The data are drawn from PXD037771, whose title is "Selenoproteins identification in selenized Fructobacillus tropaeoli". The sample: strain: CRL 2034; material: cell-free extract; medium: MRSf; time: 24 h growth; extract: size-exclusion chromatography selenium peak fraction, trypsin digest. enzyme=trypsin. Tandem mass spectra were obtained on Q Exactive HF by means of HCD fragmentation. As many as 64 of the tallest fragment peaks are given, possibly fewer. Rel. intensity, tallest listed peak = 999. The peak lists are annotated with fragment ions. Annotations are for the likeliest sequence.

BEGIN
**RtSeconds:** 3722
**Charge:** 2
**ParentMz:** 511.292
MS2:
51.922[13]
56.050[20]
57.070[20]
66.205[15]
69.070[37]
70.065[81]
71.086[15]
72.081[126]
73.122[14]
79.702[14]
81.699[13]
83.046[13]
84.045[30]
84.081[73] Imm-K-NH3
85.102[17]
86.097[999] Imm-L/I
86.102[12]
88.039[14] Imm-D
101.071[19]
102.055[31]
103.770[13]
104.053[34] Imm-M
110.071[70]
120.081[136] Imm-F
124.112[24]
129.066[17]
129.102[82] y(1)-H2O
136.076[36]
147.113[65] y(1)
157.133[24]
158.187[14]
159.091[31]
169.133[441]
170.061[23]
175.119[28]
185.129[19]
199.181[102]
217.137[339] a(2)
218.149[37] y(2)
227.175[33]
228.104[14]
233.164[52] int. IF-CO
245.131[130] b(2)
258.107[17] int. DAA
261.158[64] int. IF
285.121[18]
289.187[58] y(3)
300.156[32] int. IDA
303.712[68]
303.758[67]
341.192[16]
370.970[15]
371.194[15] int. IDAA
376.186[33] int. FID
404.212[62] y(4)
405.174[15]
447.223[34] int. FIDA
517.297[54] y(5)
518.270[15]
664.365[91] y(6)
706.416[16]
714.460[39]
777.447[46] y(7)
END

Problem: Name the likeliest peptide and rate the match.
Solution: LMIFIDAAK (0.99)

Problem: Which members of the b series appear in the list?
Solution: b2.

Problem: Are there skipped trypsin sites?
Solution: Zero.

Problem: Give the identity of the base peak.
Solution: m/z 86.097 is assigned as Imm-L/I, that is, the immonium ion of leucine or isoleucine.